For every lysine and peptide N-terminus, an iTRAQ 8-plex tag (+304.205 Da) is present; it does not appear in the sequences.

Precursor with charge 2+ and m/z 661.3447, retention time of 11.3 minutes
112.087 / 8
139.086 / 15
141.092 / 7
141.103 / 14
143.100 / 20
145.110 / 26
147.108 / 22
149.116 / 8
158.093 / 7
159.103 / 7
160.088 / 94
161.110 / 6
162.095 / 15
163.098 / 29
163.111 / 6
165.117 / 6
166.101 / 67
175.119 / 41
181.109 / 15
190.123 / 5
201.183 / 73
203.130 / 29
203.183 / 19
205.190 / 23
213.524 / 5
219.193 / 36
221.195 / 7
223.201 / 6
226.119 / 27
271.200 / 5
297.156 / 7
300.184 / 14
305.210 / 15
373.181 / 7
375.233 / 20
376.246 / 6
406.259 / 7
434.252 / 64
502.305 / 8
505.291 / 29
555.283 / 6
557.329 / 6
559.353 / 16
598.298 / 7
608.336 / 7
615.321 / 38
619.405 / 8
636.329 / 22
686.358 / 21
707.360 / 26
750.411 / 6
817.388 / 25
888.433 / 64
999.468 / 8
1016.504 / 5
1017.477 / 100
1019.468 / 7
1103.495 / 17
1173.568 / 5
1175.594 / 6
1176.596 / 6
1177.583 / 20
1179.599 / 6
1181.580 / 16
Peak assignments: 175.119 -> y1 +R, 615.321 -> y6, 686.358 -> y7 +A, 817.388 -> y8 +M, 888.433 -> y9 +A, 434.252 -> b1 +E, 505.291 -> b2 +A, 636.329 -> b3 +M, 707.360 -> b4 +A, 158.093 -> y1-NH3, 373.181 -> y4-NH3, 598.298 -> y6-NH3, 406.259 -> a1, 608.336 -> a3, 297.156 -> internal APQ, 112.087 -> immonium R-NH3, 305.210 -> cleaved tag
Candidate: EAMAPQAGSR [99%]
Elemental formula: C47[13C]7H92N17[15N]O18S
Calculated monoisotopic mass: 1320.6763 Da
Precursor mass error: -1.1 ppm
Share of listed intensity explained: 31%
Bonds covered: 5 of 9
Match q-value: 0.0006
Order taken from the database: P5-S9

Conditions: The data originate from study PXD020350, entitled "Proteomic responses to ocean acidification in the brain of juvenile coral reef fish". Taxonomy: Acanthochromis polyacanthus. Recorded for this sample: material: whole brain; time: juvenile, 5 weeks old; extract: protein, tryptic peptides, SCX fractionated; mixed channels: control and elevated CO2 (short-term, long-term, inter-generational) for sensitive and tolerant parental phenotypes. Peptides were produced with trypsin as the protease. Note that the instrument was Q Exactive HF.